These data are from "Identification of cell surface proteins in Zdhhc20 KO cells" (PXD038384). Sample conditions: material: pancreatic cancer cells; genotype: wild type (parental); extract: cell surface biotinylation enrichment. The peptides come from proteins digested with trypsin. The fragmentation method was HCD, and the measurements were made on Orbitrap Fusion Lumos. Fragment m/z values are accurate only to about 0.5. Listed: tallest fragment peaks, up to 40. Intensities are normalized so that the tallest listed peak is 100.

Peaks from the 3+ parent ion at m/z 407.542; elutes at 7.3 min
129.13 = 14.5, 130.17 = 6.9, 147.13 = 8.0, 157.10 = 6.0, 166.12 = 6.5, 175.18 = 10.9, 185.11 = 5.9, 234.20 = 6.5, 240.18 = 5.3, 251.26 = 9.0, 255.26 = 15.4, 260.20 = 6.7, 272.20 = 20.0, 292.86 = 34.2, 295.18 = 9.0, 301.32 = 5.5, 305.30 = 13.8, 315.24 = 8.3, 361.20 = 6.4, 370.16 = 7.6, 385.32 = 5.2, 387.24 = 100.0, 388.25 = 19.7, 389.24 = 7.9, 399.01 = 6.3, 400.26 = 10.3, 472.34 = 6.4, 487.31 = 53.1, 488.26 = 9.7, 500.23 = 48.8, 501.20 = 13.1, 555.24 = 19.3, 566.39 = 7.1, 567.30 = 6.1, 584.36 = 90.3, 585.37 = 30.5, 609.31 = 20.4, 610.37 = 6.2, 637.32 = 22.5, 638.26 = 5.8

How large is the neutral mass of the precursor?
Neutral mass: 1219.604 Da; formula: (m/z − 1.00728) × 3.

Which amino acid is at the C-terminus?
It is arginine (R).

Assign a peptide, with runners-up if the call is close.
- RDDLHPSQPR [confident, 99%]

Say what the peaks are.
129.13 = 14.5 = a1, 130.17 = 6.9 = unknown, 147.13 = 8.0 = unknown, 157.10 = 6.0 = unknown, 166.12 = 6.5 = unknown, 175.18 = 10.9 = y1, 185.11 = 5.9 = unknown, 234.20 = 6.5 = unknown, 240.18 = 5.3 = unknown, 251.26 = 9.0 = unknown, 255.26 = 15.4 = y2-NH3 or b2-NH3, 260.20 = 6.7 = unknown, 272.20 = 20.0 = y2 or b2, 292.86 = 34.2 = y5 2+, 295.18 = 9.0 = unknown, 301.32 = 5.5 = unknown, 305.30 = 13.8 = unknown, 315.24 = 8.3 = unknown, 361.20 = 6.4 = y6 2+, 370.16 = 7.6 = b3-NH3, 385.32 = 5.2 = unknown, 387.24 = 100.0 = b3, 388.25 = 19.7 = b3 isotope, 389.24 = 7.9 = unknown, 399.01 = 6.3 = unknown, 400.26 = 10.3 = y3, 472.34 = 6.4 = unknown, 487.31 = 53.1 = y4, 488.26 = 9.7 = y4 isotope, 500.23 = 48.8 = b4, 501.20 = 13.1 = b4 isotope, 555.24 = 19.3 = unknown, 566.39 = 7.1 = unknown, 567.30 = 6.1 = unknown, 584.36 = 90.3 = y5, 585.37 = 30.5 = y5 isotope, 609.31 = 20.4 = unknown, 610.37 = 6.2 = unknown, 637.32 = 22.5 = b5, 638.26 = 5.8 = b5 isotope

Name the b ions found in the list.
b3, b4 and b5.

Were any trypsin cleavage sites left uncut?
Number missed: 1, directly after R1.

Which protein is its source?
Leucine-rich repeat-containing protein 66 (Lrrc66, Q8K0B3), residues 570 to 579.

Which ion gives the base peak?
m/z 387.24 represents b3, namely the first 3 residues (RDD), charge 1+.